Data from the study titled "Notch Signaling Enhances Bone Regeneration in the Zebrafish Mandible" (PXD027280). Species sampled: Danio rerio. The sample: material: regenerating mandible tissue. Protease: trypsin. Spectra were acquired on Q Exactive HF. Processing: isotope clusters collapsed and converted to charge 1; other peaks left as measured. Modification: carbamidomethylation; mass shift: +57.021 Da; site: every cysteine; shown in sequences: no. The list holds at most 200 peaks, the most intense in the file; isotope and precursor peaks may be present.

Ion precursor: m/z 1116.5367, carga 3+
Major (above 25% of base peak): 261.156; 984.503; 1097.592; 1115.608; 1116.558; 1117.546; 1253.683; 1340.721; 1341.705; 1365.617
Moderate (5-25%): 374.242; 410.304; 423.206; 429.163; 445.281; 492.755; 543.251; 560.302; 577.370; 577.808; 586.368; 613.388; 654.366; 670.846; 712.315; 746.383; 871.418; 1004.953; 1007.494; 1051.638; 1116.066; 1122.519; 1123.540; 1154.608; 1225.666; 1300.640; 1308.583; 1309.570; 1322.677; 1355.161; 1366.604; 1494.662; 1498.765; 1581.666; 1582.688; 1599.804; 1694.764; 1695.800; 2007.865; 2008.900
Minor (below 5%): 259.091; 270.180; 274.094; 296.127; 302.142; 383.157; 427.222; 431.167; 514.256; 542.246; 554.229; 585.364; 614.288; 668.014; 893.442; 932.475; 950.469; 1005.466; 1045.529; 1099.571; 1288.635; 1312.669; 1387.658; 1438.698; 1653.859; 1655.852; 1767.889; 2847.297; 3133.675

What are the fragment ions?
y3 at 261.156, int(LGV) at 270.180, y4 at 374.242, y5 at 445.281, b9++ at 492.755, y6 at 560.302, b11++ at 577.808, b6 at 654.366, b13++ at 670.846, y7 at 746.383, b8 at 871.418, y8 at 893.442, y9-H2O at 932.475, y9 at 950.469, b9 at 984.503, y10 at 1007.494, b10 at 1097.592, y11 at 1122.519, b11 at 1154.608, b12 at 1253.683, y13 at 1308.583, b13-H2O at 1322.677, b13 at 1340.721, y14 at 1365.617, y15 at 1494.662, y16 at 1581.666, b16 at 1653.859, y17 at 1694.764, y20 at 2007.865

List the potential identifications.
1. RGAQQLCGILGVSPSELSEGGEDGGFWDALGGK - 0.99